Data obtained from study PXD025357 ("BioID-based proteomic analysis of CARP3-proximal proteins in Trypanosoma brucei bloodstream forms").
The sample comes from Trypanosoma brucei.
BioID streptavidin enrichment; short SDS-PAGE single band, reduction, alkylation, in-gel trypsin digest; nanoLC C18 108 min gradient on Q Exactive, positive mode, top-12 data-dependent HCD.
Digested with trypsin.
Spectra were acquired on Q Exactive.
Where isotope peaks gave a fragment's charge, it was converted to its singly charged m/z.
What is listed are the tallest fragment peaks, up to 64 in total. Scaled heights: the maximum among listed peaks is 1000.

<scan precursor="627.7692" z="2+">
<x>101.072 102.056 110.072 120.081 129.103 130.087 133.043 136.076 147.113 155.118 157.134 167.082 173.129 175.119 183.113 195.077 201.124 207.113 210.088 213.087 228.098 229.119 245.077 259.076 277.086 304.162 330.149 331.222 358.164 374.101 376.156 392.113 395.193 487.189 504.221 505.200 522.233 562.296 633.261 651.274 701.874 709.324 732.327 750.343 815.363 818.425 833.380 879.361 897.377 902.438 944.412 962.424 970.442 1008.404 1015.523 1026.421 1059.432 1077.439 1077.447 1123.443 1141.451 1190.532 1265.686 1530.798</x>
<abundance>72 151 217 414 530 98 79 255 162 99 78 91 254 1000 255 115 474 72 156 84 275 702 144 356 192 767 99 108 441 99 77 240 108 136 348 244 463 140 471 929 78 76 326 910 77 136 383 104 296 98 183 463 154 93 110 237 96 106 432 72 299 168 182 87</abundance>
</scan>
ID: LDEM(ox)VEW(diox)ER, probable
Calculated mass: 1253.5234 Da | Mass error: +0.3 ppm | Intensity explained: 67% | Bonds covered: 8 of 8 | Protein match: Sodium stibogluconate resistance protein (Tb07.27E10.660, Q57ZF5) | Location: 51-59 | Protein's organism: Trypanosoma brucei | Measured neutral mass: 1253.524 Da
Ions assigned:
102.056,Imm-E
175.119,y1
201.124,a2
229.119,b2
245.077,internal-DE
259.076,internal-EM(ox)-H2O
277.086,internal-EM(ox)
304.162,y2
358.164,b3
374.101,internal-DEM(ox)-H2O
376.156,internal-EM(ox)V
392.113,internal-DEM(ox)
487.189,b4-H2O
504.221,y3-H2O
505.200,b4
522.233,y3
633.261,y4-H2O
651.274,y4
732.327,y5-H2O
750.343,y5
833.380,y6-CH4SO
879.361,y6-H2O
897.377,y6
962.424,y7-CH4SO
1008.404,y7-H2O
1026.421,y7
1077.447,y8-CH4SO
1123.443,y8-H2O
1141.451,y8